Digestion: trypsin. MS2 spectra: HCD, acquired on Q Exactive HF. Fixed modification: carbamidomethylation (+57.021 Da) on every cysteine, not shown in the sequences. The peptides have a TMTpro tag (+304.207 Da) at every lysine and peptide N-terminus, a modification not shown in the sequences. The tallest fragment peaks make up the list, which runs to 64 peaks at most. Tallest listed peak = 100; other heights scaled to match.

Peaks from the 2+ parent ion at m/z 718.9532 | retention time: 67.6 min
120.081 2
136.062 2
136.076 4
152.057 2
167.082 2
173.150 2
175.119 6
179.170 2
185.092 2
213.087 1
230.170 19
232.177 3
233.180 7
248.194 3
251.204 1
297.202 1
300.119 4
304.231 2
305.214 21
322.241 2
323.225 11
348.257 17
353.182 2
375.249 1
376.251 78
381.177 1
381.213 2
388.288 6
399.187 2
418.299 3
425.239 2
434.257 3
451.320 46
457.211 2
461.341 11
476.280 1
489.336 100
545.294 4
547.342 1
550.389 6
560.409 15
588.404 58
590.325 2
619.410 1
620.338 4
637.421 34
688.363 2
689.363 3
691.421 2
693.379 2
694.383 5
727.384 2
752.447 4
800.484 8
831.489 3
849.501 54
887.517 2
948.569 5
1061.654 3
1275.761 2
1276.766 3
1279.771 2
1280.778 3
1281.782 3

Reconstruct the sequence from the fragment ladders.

Converting the precursor at m/z 718.9532 (2+) to neutral mass gives 1435.892 Da.

y ions: C-terminus first, starting mass water plus a proton (19.018):
y1 451.320: +432.302 = K(+304.21)
y2 550.389: +99.069 = V
y3 637.421: +87.032 = S
y4 752.447: +115.026 = D
y5 849.501: +97.054 = P
y6 948.569: +99.068 = V
y7 1061.654: +113.085 = L/I
Going from the last y ion to the whole peptide (MH+): 375.25 = A with the terminal +304.21

We read the b series from the N-terminus, starting from a proton (1.007):
b1 376.251: +375.244 = A with the terminal +304.21
b2 489.336: +113.085 = L/I
b3 588.404: +99.068 = V
b5 800.484: +212.080 = a mass that would fit D + P
b6 887.517: +87.033 = S
From the last b ion up to MH+ less water: 531.37 = a mass that would fit K(+304.21) + V

So the match is ALVPDSVK, and its mass works out to 1435.890 Da. Telling L from I takes more than these masses.

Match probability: 99%
Peak identities: 185.092 internal PD-CO; 213.087 internal PD; 300.119 internal PDS; 305.214 tag ion; 348.257 a1; 376.251 b1; 399.187 internal VPDS; 425.239 internal LVPD; 451.320 y1; 461.341 a2; 489.336 b2; 550.389 y2; 560.409 a3; 588.404 b3; 619.410 y3-H2O; 637.421 y3; 752.447 y4; 800.484 b5; 831.489 y5-H2O; 849.501 y5; 887.517 b6; 948.569 y6; 1061.654 y7